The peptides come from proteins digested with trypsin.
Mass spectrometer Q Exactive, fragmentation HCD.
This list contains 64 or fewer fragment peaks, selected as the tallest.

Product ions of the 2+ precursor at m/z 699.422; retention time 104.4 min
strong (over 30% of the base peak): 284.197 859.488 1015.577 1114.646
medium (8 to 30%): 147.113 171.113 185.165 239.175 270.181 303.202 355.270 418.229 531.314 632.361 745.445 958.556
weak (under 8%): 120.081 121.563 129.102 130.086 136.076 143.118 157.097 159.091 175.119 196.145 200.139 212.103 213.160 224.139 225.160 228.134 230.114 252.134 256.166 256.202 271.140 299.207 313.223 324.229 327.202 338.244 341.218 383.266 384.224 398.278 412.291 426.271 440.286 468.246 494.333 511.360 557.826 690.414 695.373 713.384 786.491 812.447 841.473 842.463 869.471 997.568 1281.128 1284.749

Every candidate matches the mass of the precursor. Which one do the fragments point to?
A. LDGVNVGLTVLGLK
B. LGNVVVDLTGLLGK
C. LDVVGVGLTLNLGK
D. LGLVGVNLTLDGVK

D fits best.

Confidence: near certain
Identified fragments:
m/z 129.10: y1-H2O
m/z 130.09: y1-NH3
m/z 143.12: a2
m/z 147.11: y1
m/z 157.10: internal VG
m/z 171.11: b2
m/z 185.17: internal LV-CO
m/z 200.14: internal NL-CO
m/z 213.16: internal LV
m/z 228.13: internal NL
m/z 256.17: internal VGV
m/z 256.20: a3
m/z 270.18: internal GLV
m/z 271.14: internal GVN
m/z 284.20: b3
m/z 303.20: y3
m/z 327.20: internal VNL
m/z 355.27: a4
m/z 383.27: b4
m/z 384.22: internal GVNL
m/z 412.29: a5
m/z 418.23: y4
m/z 440.29: b5
m/z 531.31: y5
m/z 557.83: y11^2
m/z 632.36: y6
m/z 690.41: precursor-H2O^2
m/z 745.45: y7
m/z 841.47: y8-H2O
m/z 842.46: y8-NH3
m/z 859.49: y8
m/z 958.56: y9
m/z 997.57: y10-H2O
m/z 1015.58: y10
m/z 1114.65: y11
m/z 1284.75: y13